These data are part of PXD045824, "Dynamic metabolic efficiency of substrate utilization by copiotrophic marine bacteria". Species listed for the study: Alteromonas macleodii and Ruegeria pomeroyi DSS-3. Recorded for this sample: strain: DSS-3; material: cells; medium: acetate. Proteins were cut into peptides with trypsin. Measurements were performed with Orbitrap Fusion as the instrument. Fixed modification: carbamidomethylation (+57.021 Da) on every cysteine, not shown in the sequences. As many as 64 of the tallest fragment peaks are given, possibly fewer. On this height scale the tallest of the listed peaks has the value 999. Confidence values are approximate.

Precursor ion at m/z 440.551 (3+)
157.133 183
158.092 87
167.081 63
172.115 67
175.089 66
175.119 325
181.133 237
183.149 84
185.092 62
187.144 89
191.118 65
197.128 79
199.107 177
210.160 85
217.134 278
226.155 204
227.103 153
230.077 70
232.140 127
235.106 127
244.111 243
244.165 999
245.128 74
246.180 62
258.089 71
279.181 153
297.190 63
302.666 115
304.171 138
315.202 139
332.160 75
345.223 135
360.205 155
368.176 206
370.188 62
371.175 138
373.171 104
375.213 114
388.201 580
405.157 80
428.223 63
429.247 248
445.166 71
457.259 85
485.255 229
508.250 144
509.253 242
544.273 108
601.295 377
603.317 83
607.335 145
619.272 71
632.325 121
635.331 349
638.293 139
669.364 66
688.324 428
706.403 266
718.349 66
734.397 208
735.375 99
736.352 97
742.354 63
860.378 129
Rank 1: KVCPFSGDNAPK (prob. 0.99)
Modified residues: only the fixed ones
Monoisotopic mass: 1318.6340 Da
Explained intensity: 41%
Bond coverage: 8 of 11
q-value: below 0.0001
Protein's organism: Ruegeria pomeroyi
Assigned peaks:
ion	m/z
b2-H2O	210.160
y2-H2O	226.155
y2	244.165
y3-H2O	297.190
y3	315.202
internal PFS	332.160
a3	360.205
b3-H2O	370.188
b3-NH3	371.175
b3	388.201
internal CPF	405.157
y4	429.247
a4	457.259
b4	485.255
y5	544.273
y6	601.295
b5	632.325
y7	688.324